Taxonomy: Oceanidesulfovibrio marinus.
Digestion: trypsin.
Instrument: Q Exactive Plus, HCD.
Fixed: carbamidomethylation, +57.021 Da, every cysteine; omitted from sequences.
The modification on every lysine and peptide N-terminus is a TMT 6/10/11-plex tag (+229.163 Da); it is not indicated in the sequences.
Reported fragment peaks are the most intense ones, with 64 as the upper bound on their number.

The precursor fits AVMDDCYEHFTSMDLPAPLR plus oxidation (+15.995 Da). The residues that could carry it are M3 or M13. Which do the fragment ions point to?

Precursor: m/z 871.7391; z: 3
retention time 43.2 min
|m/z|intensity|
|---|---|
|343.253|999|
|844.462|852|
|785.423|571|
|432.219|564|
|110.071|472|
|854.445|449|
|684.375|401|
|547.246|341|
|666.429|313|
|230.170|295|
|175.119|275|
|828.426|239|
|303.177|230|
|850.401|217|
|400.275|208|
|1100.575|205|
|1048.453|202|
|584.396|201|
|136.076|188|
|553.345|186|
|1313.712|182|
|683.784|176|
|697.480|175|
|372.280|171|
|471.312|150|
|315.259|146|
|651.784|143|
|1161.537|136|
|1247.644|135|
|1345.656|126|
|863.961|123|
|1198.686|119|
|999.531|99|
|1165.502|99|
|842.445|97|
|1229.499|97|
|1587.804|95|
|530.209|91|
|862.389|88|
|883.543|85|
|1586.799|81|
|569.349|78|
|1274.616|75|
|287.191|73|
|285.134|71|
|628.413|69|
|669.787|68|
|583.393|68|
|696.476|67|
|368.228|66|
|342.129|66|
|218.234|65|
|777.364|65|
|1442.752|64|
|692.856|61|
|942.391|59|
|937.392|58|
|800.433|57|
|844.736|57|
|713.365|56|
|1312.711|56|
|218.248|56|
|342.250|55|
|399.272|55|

Modification site M3, peptide AVM(ox)DDCYEHFTSMDLPAPLR. On the basis of b9++ at 683.784, y10 at 1100.575 and y11 at 1247.644, the site that fits is M3, not M13.

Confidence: 0.99
Identified fragments:
- y1, 175.119
- y5, 553.345
- y6, 666.429
- y9, 999.531
- y10, 1100.575
- y11, 1247.644
- y12++, 692.856
- b2, 400.275
- b5, 777.364
- b6, 937.392
- b8, 1229.499
- b9++, 683.784
- y3-NH3, 368.228
- b5-CH4SO, 713.365
- b8-CH4SO, 1165.502
- a2, 372.280
- precursor-CH4SO+++, 850.401
- immonium H, 110.071
- immonium Y, 136.076
- intact tag, 230.170